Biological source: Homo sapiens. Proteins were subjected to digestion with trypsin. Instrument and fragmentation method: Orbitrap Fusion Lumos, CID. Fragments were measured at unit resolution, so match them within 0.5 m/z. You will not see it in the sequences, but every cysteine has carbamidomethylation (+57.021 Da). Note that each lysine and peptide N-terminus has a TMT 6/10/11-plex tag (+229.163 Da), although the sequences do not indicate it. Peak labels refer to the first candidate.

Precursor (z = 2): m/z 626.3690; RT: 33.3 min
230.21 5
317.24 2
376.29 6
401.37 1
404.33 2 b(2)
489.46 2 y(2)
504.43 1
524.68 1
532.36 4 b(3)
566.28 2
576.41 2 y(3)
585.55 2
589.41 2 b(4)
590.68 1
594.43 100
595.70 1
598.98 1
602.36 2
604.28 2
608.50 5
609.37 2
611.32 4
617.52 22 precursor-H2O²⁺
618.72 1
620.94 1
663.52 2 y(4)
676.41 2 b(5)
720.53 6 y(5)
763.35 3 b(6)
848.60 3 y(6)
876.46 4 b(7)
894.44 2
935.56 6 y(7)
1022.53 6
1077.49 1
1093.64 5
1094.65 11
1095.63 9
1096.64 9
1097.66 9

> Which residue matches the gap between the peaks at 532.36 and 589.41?
The gap equals 57.05 and corresponds to glycine (G), which has a residue mass of 57.02.

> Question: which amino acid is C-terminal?
Lysine (K).

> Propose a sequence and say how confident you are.
SSQGSSLK 0.99

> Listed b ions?
b2, b3, b4, b5, b6 and b7.

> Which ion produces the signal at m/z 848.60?
That peak, m/z 848.60, is y(6): the last 6 residues (QGSSLK), charge 1+.

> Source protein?
Testis-expressed protein 2 (TEX2, Q8IWB9), residues 384 to 391.